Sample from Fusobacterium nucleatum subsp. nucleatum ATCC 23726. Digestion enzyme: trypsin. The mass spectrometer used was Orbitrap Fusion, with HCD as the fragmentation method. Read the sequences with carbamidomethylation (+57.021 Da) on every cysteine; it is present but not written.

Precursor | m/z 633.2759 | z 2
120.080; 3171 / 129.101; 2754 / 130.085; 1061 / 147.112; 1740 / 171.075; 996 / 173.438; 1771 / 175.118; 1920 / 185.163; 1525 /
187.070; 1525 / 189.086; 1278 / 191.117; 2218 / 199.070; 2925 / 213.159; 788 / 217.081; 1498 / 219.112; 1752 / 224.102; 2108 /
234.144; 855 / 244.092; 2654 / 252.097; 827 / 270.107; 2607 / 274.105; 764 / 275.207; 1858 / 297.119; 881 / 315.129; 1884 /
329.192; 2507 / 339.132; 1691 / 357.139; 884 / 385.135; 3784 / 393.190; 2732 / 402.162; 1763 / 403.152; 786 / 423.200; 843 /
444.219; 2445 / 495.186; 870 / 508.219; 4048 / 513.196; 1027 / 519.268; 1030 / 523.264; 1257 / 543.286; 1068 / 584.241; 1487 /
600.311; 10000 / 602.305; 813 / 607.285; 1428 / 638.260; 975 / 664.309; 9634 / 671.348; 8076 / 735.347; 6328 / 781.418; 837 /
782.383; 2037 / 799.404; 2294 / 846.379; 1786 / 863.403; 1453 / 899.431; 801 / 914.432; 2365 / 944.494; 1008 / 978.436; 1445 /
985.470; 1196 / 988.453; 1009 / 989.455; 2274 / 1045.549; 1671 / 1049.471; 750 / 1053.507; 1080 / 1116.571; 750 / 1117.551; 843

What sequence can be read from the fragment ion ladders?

The precursor at m/z 633.2759, charge 2+, has a neutral mass of 1264.537 Da.

Beginning at water plus a proton (19.018), read the y ions from the C-terminus:
y1 175.118: +156.100 = R
y3 393.190: +218.072 = maybe A + M(+15.99), or M + S; order not shown
y4 508.219: +115.029 = D
y5 607.285: +99.066 = V
y6 664.309: +57.024 = G
y7 735.347: +71.038 = A
y8 863.403: +128.056 = Q
y9 978.436: +115.033 = D
y10 1049.471: +71.035 = A
Remainder from the last y ion to MH+: 216.07 = maybe D + T, or E + S; order not shown

b series, read from the N-terminus, beginning at a proton (1.007):
b2 217.081: +216.074 = maybe D + T, or E + S; order not shown
b? 403.152: +186.071 = maybe W, or A + D, or E + G; order not shown

The steps fix [gap 216.074]ADQAGVD[gap 218.072]R, where a mass stands for residues that they leave open.

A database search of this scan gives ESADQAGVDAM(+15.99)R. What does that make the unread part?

216.074 Da is ES, whose residues add up to 216.075.
218.072 Da is AM(+15.99), whose residues add up to 218.073.
The peptide's calculated mass is 1264.535 Da.

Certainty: 99%
Ion assignments: y1 175.118 | y3 393.190 | y4 508.219 | y5 607.285 | y6 664.309 | y7 735.347 | y8 863.403 | y9 978.436 | y10 1049.471 | b2 217.081 | b4 403.152 | y3-64 329.192 | y4-64 444.219 | y5-64 543.286 | y6-64 600.311 | y7-64 671.348 | y8-64 799.404 | y8-17 846.379 | y8-18^2+ 423.200 | y9-64 914.432 | y10-64 985.470 | b2-18 199.070 | b3-18 270.107 | b4-18 385.135 | b5-18 513.196 | b6-18 584.241 | a2 189.086 | SAD internal 274.105 | ADQ internal 315.129 | SADQ internal 402.162